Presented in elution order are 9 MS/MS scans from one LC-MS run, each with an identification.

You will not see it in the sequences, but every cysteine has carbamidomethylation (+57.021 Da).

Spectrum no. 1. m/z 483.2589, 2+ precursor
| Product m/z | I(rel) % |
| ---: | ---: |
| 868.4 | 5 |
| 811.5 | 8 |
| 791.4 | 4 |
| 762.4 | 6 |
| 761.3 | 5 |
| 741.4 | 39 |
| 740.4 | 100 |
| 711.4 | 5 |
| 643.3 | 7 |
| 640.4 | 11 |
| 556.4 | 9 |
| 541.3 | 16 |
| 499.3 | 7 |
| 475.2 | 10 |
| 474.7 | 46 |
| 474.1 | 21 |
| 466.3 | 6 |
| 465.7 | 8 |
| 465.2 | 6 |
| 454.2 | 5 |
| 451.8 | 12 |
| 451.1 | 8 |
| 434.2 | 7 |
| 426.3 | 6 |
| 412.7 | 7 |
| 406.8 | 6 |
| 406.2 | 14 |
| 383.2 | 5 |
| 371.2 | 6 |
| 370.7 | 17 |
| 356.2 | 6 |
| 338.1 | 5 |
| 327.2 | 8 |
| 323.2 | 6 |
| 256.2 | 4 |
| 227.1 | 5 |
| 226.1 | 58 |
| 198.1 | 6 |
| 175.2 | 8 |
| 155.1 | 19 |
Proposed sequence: PGAPSGPVQR
Match probability: 99%
Peak annotations: 175.2 is y1; 499.3 is y4; 556.4 is y5; 643.3 is y6; 740.4 is y7; 370.7 is y7++; 811.5 is y8; 406.2 is y8++; 868.4 is y9; 155.1 is b2; 226.1 is b3; 323.2 is b4; 791.4 is b9; 198.1 is a3; 474.7 is parent-H2O++; 741.4 is y7 iso1

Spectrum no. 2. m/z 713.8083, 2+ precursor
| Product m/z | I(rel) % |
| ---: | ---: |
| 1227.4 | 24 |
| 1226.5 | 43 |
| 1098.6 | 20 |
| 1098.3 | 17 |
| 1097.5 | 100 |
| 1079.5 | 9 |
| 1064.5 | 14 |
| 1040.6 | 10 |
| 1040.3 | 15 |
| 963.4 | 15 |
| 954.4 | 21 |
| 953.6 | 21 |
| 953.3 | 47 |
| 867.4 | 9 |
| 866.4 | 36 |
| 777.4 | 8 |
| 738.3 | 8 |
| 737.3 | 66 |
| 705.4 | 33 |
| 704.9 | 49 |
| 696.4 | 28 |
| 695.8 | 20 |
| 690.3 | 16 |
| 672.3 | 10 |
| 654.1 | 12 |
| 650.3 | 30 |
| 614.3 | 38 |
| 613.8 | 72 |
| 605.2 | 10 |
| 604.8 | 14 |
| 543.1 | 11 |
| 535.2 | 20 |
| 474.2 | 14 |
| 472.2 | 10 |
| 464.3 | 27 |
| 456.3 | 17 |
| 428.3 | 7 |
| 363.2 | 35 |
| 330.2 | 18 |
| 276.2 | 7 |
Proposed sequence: SLEGSSESDATSEK
Match probability: 99%
Peak annotations: 276.2 is y2; 363.2 is y3; 464.3 is y4; 535.2 is y5; 650.3 is y6; 737.3 is y7; 866.4 is y8; 953.3 is y9; 1040.3 is y10; 1097.5 is y11; 1226.5 is y12; 613.8 is y12++; 330.2 is b3; 474.2 is b5; 690.3 is b7; 777.4 is b8; 963.4 is b10; 1064.5 is b11; 1079.5 is y11-H2O; 604.8 is y12-H2O++; 456.3 is b5-H2O; 543.1 is b6-H2O; 672.3 is b7-H2O; 704.9 is parent-H2O++; 738.3 is y7 iso1; 867.4 is y8 iso1; 1227.4 is y12 iso1

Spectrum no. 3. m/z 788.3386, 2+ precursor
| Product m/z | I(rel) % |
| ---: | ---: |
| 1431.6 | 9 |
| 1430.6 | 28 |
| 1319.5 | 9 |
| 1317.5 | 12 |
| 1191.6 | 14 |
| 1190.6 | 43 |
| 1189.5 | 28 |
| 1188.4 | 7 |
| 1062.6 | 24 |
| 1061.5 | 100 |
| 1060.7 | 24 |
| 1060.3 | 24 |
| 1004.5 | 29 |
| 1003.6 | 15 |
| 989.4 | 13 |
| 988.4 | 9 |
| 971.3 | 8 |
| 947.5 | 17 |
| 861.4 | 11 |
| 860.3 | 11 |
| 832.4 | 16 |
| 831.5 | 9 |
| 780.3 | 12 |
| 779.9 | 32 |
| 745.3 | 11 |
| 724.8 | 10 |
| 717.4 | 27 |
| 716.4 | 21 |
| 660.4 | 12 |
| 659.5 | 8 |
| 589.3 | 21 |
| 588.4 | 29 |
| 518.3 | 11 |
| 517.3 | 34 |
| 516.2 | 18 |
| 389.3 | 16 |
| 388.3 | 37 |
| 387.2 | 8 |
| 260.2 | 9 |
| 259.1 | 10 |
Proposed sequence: GAEEEGGDDGAAEGAIK
Match probability: 99%
Peak annotations: 260.2 is y2; 388.3 is y4; 517.3 is y5; 588.4 is y6; 659.5 is y7; 716.4 is y8; 831.5 is y9; 1003.6 is y11; 1060.7 is y12; 1189.5 is y13; 724.8 is y15++; 387.2 is b4; 516.2 is b5; 745.3 is b8; 860.3 is b9; 988.4 is b11; 1188.4 is b13; 1430.6 is y15-NH3; 971.3 is b11-NH3; 518.3 is y5 iso1; 1431.6 is y15-NH3 iso1

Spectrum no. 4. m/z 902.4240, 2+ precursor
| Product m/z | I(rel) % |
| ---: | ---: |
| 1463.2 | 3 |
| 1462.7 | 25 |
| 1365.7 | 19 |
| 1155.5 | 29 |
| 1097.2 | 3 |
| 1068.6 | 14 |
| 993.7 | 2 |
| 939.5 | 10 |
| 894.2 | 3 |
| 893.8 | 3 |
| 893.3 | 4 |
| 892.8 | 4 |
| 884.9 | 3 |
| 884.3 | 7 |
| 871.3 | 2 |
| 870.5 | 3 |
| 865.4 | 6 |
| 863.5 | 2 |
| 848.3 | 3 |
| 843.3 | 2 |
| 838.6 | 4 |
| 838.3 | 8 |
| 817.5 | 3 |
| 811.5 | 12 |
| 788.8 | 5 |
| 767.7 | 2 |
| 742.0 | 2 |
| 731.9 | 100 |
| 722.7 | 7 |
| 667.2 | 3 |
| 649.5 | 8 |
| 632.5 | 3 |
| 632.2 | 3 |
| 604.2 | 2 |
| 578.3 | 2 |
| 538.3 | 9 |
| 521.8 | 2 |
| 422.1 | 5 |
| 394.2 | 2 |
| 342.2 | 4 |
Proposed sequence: IGGNPPLSEQGSEYAER
Match probability: 99%
Peak annotations: 538.3 is y4; 667.2 is y5; 811.5 is y7; 939.5 is y8; 1068.6 is y9; 1155.5 is y10; 578.3 is y10++; 1365.7 is y12; 1462.7 is y13; 731.9 is y13++; 788.8 is y14++; 817.5 is y15++; 342.2 is b4; 649.5 is b7; 865.4 is b9; 993.7 is b10; 422.1 is b5-NH3; 632.5 is b7-NH3

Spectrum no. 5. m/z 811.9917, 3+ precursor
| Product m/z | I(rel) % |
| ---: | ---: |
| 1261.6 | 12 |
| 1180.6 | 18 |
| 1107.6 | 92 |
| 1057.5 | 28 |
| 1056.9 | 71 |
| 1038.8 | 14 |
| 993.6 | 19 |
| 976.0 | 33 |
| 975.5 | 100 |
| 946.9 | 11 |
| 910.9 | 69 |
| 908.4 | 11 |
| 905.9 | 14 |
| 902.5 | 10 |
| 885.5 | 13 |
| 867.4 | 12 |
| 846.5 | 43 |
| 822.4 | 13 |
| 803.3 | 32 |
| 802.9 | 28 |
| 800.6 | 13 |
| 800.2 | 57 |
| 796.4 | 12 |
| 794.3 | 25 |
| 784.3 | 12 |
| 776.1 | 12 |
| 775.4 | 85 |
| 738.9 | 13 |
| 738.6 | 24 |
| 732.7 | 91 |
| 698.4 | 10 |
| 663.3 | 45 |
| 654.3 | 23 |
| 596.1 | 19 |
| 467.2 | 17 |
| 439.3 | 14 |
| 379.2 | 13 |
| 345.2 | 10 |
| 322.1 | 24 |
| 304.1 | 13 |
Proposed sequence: GYTYEEAANQCCHNELDMTK
Match probability: 90%
Peak annotations: 379.2 is y3; 654.3 is y10++; 775.4 is y12++; 846.5 is y14++; 910.9 is y15++; 975.5 is y16++; 1056.9 is y17++; 1107.6 is y18++; 738.9 is y18+++; 322.1 is b3; 885.5 is b8; 467.2 is b4-H2O; 596.1 is b5-H2O; 796.4 is b7-H2O; 867.4 is b8-H2O; 304.1 is b3-H2O or y5++

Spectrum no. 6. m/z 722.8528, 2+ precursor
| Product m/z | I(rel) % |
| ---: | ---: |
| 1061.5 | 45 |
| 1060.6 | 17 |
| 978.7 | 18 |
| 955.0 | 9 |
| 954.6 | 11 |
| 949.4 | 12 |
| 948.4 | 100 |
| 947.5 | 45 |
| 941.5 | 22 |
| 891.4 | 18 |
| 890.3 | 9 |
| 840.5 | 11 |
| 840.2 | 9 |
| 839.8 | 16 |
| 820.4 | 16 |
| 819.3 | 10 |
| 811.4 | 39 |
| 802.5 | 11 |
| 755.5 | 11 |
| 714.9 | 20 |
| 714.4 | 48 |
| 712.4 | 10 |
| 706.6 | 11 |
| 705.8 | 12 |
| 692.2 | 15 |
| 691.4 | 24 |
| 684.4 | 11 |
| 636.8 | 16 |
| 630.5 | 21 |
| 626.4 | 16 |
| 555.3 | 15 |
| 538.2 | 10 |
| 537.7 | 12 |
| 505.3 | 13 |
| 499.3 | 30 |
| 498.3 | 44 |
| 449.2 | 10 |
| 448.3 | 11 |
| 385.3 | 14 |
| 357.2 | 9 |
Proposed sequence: ADVVLGAQWGDEGK
Match probability: 99%
Peak annotations: 448.3 is y4; 505.3 is y5; 691.4 is y6; 819.3 is y7; 947.5 is y9; 1060.6 is y10; 385.3 is b4; 498.3 is b5; 555.3 is b6; 626.4 is b7; 357.2 is a4

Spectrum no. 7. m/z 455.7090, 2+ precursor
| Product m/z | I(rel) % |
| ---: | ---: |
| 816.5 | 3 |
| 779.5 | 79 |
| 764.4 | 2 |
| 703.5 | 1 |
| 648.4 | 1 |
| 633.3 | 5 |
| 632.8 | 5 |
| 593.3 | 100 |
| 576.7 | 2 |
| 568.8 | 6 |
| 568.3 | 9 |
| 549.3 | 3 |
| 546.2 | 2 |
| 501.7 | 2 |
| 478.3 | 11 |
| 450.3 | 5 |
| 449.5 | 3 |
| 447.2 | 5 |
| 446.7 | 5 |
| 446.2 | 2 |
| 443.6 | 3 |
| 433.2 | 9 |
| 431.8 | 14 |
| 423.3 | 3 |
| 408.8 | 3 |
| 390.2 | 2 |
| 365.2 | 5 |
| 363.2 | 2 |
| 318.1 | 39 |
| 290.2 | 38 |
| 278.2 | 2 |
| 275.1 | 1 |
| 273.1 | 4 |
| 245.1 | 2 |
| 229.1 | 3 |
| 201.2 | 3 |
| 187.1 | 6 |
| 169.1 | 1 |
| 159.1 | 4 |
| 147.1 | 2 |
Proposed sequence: MWDLSMK
Match probability: 99%
Peak annotations: 147.1 is y1; 278.2 is y2; 365.2 is y3; 478.3 is y4; 593.3 is y5; 779.5 is y6; 390.2 is y6++; 318.1 is b2; 433.2 is b3; 633.3 is b5; 764.4 is b6; 290.2 is a2; 446.7 is parent-H2O++; 159.1 is imm(W)

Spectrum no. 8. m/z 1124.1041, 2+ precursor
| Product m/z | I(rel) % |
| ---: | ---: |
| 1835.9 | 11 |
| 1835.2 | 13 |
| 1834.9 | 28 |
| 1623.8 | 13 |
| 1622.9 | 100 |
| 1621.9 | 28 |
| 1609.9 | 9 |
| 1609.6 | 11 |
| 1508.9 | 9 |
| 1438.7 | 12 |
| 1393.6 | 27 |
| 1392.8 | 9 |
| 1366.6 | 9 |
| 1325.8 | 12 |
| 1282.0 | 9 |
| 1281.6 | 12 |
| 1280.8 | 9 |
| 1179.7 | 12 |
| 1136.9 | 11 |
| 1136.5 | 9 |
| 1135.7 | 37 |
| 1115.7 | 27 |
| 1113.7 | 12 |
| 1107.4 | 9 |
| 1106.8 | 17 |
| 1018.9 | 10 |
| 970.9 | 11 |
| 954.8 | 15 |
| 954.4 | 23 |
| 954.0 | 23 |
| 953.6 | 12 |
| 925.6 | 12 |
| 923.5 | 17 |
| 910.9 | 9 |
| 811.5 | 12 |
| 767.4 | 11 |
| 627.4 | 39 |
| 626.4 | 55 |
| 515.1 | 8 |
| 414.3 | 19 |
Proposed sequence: LVEPTVTDKEPDIAIPDGLPK
Match probability: 90%
Peak annotations: 414.3 is y4; 626.4 is y6; 923.5 is y9; 1135.7 is y11; 1392.8 is y13; 953.6 is y18++; 1508.9 is b14; 1621.9 is b15; 811.5 is b15++

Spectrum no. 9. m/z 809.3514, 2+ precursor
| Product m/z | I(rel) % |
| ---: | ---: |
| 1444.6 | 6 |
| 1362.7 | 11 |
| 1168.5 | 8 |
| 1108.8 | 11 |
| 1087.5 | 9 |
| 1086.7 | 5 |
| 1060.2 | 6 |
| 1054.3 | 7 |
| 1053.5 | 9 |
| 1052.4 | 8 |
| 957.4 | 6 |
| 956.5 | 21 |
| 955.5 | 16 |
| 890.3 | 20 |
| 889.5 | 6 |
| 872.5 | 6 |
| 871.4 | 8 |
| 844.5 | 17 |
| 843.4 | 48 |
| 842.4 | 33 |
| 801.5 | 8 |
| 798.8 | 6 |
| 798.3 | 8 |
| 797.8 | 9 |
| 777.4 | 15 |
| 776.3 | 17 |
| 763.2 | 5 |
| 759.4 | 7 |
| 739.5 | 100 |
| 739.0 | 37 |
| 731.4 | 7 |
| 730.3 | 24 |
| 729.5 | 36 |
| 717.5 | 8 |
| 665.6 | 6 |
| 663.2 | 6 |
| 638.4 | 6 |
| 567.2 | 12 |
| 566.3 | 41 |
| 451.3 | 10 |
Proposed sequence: AGGACDMILYDFER
Match probability: 90%
Peak annotations: 451.3 is y3; 566.3 is y4; 729.5 is y5; 842.4 is y6; 955.5 is y7; 1086.7 is y8; 663.2 is b7; 776.3 is b8; 889.5 is b9; 1052.4 is b10; 871.4 is b9-H2O; 567.2 is y4 iso1; 872.5 is b9-H2O iso1

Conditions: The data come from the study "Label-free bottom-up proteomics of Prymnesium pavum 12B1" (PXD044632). Origin (species): Prymnesium parvum. Recorded for this sample: strain: 12B1; material: lyophilized cell pellet; extract: tryptic peptides (urea/SDS lysate). The digesting enzyme was trypsin. Fragmentation: CID; instrument: Orbitrap Fusion. Low-resolution MS/MS; allow 0.5 m/z on fragment masses.